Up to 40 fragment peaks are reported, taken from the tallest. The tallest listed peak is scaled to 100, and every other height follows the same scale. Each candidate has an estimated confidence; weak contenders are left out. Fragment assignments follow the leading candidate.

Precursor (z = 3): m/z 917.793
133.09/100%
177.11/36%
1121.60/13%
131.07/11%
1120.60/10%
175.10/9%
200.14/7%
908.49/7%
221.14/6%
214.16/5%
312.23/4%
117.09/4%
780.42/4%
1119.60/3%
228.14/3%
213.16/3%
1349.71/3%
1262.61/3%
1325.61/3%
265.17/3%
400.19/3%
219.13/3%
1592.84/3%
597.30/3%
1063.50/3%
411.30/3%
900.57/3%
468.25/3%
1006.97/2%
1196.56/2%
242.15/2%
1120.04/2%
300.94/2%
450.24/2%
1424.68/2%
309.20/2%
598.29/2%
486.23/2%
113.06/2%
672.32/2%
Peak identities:
1006.97  y18++
1063.50  y19++
1120.04  y20++
1262.61  y23++
228.14  b2
400.19  b4
200.14  a2
Likeliest peptide: NIGDIIISVDKTAEQASDYGHSFDR
Probability correct: 0.60
Likely also present: VLVVVESDNDFATLSAR (2+), giving b2 213.16, b3 312.23, b4 411.30, y11 1196.56, y12 1325.61, y13 1424.68

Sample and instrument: Experimental condition: material: bacterial cells; medium: meat simulation medium; time: exponential growth phase. Digestion protease: trypsin. Fragmentation was carried out by HCD, with Q Exactive HF-X as the instrument.